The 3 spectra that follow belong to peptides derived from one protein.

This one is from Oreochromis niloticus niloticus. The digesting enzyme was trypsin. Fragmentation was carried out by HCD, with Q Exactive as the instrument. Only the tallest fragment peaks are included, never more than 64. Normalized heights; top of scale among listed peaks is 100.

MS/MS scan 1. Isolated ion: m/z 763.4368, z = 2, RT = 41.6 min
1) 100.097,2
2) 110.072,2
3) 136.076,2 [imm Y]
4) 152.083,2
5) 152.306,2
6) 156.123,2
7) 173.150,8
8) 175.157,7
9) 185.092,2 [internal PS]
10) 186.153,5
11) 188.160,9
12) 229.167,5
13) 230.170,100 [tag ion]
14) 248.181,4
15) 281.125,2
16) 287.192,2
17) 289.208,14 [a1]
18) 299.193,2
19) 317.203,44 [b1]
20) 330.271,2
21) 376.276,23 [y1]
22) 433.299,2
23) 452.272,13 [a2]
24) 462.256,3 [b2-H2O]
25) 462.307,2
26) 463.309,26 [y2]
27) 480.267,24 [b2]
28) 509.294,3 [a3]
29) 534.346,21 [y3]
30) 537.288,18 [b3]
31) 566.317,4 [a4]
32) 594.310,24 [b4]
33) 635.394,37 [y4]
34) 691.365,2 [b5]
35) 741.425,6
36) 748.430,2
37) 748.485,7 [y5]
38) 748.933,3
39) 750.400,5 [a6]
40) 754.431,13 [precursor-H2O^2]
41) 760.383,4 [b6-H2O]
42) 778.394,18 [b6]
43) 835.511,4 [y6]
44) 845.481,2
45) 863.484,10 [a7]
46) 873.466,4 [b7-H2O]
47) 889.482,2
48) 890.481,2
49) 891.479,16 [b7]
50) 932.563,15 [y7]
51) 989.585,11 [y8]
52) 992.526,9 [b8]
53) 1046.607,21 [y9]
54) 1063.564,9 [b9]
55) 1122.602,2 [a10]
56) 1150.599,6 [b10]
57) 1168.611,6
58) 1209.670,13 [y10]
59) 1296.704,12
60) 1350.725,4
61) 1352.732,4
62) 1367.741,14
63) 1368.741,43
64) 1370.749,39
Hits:
1. [TMT6plex]-SYGGPSITASK[TMT6plex]	99%

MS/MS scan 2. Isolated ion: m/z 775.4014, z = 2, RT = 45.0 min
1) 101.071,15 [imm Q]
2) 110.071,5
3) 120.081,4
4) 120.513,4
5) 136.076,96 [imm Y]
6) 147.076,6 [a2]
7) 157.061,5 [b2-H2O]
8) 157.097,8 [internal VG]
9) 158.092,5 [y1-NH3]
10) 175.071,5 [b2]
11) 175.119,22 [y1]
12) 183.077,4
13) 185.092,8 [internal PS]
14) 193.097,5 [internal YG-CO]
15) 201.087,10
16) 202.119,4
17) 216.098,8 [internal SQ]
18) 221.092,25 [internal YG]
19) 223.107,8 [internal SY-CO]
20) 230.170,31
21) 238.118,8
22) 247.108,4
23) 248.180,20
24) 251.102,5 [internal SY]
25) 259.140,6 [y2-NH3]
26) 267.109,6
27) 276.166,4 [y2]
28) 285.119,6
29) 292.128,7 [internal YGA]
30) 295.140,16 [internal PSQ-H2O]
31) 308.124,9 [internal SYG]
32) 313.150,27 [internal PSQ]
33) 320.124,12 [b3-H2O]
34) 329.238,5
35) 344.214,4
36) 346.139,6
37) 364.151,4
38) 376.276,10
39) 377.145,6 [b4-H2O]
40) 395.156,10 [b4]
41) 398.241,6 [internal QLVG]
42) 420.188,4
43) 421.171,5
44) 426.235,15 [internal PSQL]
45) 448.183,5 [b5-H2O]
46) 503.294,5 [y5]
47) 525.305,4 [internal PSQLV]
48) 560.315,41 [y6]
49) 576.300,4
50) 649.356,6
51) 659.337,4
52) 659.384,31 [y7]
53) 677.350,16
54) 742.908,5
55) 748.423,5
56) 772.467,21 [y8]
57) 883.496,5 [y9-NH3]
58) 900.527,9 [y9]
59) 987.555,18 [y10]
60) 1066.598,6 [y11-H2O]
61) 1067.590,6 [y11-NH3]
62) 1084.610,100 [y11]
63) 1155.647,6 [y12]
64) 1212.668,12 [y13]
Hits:
1. SSYGAPSQLVGGGITR	99%

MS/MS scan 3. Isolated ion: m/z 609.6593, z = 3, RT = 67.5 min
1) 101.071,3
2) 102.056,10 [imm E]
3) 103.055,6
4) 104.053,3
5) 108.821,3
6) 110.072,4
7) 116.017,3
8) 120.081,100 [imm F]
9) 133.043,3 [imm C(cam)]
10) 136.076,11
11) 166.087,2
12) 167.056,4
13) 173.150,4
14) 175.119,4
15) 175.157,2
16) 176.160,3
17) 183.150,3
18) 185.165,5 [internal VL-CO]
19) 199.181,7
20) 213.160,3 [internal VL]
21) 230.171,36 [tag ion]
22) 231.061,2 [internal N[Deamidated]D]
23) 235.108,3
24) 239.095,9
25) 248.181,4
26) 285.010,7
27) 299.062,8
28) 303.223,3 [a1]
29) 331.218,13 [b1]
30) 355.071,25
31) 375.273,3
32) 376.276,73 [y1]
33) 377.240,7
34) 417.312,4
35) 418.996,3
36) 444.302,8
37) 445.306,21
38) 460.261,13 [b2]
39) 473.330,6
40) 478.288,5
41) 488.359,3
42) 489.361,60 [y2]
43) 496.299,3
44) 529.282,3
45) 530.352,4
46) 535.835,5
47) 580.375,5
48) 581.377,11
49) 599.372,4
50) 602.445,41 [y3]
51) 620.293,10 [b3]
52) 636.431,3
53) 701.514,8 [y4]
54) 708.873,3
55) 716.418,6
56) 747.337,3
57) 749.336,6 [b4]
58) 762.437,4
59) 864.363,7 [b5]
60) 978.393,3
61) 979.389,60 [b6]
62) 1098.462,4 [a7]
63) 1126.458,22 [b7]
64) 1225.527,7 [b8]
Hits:
1. [TMT6plex]-TEC[Carbamidomethyl]EN[Deamidated]DFVLIK[TMT6plex]	99%

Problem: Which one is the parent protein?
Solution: Keratin 8 (krt8, I3JRI8).

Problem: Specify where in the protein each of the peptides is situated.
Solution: SYGGPSITASK (23-33), SSYGAPSQLVGGGITR (39-54), TECENDFVLIK (208-218).

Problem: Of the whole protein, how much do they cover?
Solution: Coverage by residue: 38 of 520 (7%).